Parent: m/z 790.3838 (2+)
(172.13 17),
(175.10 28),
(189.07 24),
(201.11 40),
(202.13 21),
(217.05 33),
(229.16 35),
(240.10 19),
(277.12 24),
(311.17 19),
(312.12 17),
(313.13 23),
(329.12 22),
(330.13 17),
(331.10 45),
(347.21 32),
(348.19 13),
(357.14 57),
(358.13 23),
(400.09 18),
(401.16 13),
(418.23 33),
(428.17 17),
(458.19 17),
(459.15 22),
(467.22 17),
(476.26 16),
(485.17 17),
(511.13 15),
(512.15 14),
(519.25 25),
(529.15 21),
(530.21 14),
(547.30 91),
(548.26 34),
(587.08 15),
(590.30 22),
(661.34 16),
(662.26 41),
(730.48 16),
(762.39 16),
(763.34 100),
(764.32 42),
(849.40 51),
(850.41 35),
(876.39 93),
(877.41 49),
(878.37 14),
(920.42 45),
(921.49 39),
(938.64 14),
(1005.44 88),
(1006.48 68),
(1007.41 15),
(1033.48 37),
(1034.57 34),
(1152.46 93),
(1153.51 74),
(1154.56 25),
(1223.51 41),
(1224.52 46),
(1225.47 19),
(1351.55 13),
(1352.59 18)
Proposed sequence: VEQAFELTDATAER - 99%
Molecular formula: C67H106N18O26; Monoisotopic mass: 1578.7526 Da; Precursor mass error: +0.3 ppm; Explained intensity: 56%; Cleavages seen: 10 of 13; Taxon: Trichodesmium erythraeum; Precursor neutral mass: 1578.753 Da
Interpreted peaks: 763.34 -> y7; 1152.46 -> y10; 876.39 -> y8; 547.30 -> y5; 1005.44 -> y9; 1153.51 -> y10 M+1; 1006.48 -> y9 M+1; 357.14 -> b3; 877.41 -> y8 M+1; 764.32 -> y7 M+1; 662.26 -> y6; 1223.51 -> y11; 201.11 -> a2; 1033.48 -> b9; 229.16 -> b2; 548.26 -> y5 M+1; 175.10 -> y1; 329.12 -> a3; 459.15 -> y4-17; 529.15 -> y5-18; 400.09 -> a4; 428.17 -> b4; 458.19 -> y4-18; 476.26 -> y4; 1351.55 -> y12

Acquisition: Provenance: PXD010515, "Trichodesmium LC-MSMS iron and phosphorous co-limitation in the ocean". This sample is of Trichodesmium erythraeum IMS101 origin. The sample: strain: IMS101. Proteolysis was carried out with trypsin. Instrument of acquisition: Orbitrap Fusion. Fragment m/z values are accurate only to about 0.5.